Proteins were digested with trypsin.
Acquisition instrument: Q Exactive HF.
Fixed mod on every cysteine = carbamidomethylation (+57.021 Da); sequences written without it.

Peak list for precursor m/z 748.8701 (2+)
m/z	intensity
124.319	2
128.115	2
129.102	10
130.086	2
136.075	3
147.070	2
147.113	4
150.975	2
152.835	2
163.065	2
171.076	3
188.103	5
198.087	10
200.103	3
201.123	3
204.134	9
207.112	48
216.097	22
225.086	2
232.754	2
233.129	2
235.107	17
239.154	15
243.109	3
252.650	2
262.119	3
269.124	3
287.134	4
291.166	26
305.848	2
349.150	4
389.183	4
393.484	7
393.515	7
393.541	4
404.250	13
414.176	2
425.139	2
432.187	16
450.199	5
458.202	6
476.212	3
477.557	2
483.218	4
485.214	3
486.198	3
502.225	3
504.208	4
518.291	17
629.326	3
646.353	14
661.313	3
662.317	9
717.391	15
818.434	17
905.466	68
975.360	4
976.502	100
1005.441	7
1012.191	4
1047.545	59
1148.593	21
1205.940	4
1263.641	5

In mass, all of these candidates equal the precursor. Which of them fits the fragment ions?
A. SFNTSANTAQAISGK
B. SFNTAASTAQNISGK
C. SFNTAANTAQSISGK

B fits best. Totals of matched b and y ions: 9 for A, 15 for B and 11 for C.

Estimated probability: 99%
Identified fragments: [(976.502, "y10"), (905.466, "y9"), (1047.545, "y11"), (207.112, "a2"), (291.166, "y3"), (216.097, "NT internal"), (1148.593, "y12"), (235.107, "b2"), (518.291, "y5"), (818.434, "y8"), (432.187, "b4-H2O"), (717.391, "y7"), (646.353, "y6"), (404.250, "y4"), (198.087, "NT-H2O internal"), (129.102, "y1-H2O"), (204.134, "y2"), (450.199, "b4"), (188.103, "NT-CO internal"), (349.150, "b3"), (147.113, "y1"), (287.134, "NTA internal"), (504.208, "b5-NH3"), (262.119, "FN internal"), (243.109, "QN internal"), (201.123, "IS internal"), (269.124, "NTA-H2O internal"), (629.326, "y6-NH3"), (200.103, "AQ internal"), (130.086, "y1-NH3")]